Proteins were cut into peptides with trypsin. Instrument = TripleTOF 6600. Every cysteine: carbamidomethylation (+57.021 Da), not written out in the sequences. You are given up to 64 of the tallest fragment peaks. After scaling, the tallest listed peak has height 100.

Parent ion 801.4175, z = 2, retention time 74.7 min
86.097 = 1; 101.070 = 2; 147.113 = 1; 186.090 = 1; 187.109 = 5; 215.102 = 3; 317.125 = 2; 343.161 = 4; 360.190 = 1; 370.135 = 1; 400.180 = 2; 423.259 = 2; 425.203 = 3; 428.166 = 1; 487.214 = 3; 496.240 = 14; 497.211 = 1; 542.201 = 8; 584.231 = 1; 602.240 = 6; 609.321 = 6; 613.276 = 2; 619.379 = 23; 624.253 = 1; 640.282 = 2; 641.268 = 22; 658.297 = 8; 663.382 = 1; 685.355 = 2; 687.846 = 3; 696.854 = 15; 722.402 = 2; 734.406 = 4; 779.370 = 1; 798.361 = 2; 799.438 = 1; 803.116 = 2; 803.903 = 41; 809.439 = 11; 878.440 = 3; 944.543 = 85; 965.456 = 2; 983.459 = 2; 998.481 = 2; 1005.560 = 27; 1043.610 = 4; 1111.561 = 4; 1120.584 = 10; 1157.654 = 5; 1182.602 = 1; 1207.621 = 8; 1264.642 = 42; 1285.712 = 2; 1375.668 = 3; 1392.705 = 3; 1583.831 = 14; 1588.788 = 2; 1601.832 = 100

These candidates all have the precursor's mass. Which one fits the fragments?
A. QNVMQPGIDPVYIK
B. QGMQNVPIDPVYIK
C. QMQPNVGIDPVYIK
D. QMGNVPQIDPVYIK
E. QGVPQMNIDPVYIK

B, sequence QGMQNVPIDPVYIK. Matched b and y ions stand at 5 for A, 12 for B, 5 for C, 7 for D and 6 for E.

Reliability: confident
Ions assigned: y1 (147.113), y3 (423.259), y5 (619.379), y6 (734.406), y8 (944.543), y9 (1043.610), y10 (1157.654), y11 (1285.712), b2 (186.090), b3 (317.125), b6 (658.297), b9 (983.459), b5-NH3 (542.201), b6-H2O (640.282), b6-NH3 (641.268), b9-H2O (965.456), a1 (101.070), precursor (1601.832), int(PVY) (360.190), int(PIDPVY) (685.355), imm(L/I) (86.097)